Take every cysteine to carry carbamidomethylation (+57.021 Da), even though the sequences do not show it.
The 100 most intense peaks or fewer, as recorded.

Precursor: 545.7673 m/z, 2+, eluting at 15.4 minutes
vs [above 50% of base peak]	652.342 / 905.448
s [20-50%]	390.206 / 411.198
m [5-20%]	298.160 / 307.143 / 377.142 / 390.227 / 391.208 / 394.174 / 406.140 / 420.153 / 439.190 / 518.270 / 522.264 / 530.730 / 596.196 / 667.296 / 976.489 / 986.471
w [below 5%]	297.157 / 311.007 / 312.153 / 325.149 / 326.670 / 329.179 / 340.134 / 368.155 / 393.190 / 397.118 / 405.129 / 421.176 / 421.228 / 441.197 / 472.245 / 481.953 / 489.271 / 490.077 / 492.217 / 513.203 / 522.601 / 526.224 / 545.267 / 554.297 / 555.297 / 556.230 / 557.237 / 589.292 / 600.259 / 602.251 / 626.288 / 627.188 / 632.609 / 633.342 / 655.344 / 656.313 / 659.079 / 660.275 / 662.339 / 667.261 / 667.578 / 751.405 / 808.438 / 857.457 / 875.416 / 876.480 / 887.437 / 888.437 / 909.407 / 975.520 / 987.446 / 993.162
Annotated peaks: 390.206: y(4) | 489.271: y(5) +V | 652.342: y(6) +Y | 326.670: y(6)++ | 751.405: y(7) +V | 808.438: y(8) +G | 905.448: y(9) +N[-17.0265] | 976.489: y(10) +A | 439.190: b(5) | 602.251: b(6) +Y | 472.245: y(5)-NH3 | 887.437: y(9)-H2O | 888.437: y(9)-NH3 | 421.176: b(5)-H2O | 411.198: a(5) | 325.149: internal-AN[-17.0265]GV | 391.208: y(4) 13C
Top candidate: NAN[-17.0265]GVYVGSAR
How sure: leaning
Measured neutral mass: 1089.520 Da

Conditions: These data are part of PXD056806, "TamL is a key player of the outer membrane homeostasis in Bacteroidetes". This one is from Flavobacterium johnsoniae. Sample conditions: medium: CYE medium. Proteolysis: trypsin. Data were collected on timsTOF Pro.